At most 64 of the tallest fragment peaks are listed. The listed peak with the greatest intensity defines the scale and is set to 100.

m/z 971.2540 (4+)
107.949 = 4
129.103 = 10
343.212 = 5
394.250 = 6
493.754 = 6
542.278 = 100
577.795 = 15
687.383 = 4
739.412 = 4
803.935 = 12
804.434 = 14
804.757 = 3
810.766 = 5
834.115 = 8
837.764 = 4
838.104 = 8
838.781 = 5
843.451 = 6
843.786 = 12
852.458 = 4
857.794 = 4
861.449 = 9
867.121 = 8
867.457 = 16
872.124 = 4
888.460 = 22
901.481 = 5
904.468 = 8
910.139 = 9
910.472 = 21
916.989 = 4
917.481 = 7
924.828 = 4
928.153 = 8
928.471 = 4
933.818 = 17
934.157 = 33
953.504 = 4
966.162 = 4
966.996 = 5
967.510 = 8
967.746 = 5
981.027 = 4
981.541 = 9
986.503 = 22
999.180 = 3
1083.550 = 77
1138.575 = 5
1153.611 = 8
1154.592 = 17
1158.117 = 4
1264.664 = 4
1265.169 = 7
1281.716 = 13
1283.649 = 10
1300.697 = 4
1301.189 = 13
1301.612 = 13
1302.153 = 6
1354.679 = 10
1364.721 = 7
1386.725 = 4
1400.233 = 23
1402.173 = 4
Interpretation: VVFERQEPPAKPVEPEKPDAANVAEAPPSDESKPAR
Match confidence: fairly high
Mods: none | Mass error: +7.0 ppm | Matched intensity: 77% | Observed mass: 3880.987 Da
Matched peaks: 542.278 -> y10 2+ | 1083.550 -> y10 | 934.157 -> y27 3+ | 1400.233 -> b26 2+ | 888.460 -> b7 | 986.503 -> y9 | 910.472 -> y26 3+ | 933.818 -> b26 3+ | 1154.592 -> y11 | 867.457 -> b24 3+ M+1 | 577.795 -> y11 2+ | 804.434 -> b14 2+ M+1 | 1281.716 -> b11 | 843.786 -> b23 3+ M+1 | 803.935 -> b14 2+ | 1283.649 -> y12 | 1354.679 -> y13 | 910.139 -> b25 3+ | 1153.611 -> b10 | 967.510 -> b8-H2O | 867.121 -> b24 3+ | 1364.721 -> b25 2+ | 1265.169 -> b23 2+ M+1 | 394.250 -> internal-PPAK | 843.451 -> b23 3+ | 493.754 -> y9 2+ | 343.212 -> y3 | 966.996 -> parent-NH3 4+ | 1138.575 -> y22 2+ | 966.162 -> b27 3+ | 1264.664 -> b23 2+ | 739.412 -> b13 2+ | 916.989 -> b16 2+ | 1158.117 -> b21 2+ | 981.027 -> b17 2+ | 687.383 -> y6 | 852.458 -> b15 2+

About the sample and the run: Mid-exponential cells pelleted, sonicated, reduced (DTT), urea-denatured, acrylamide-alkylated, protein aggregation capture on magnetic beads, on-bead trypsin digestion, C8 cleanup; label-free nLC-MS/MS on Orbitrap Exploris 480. Sample conditions: material: cells; genotype: wild type; treatment: electron donor: methanol; dose: 20 mM; medium: sulfate basal medium with cobalt and vitamin B12; time: mid-exponential phase. Proteolysis: trypsin. Instrument: Orbitrap Exploris 480; fragmentation: HCD.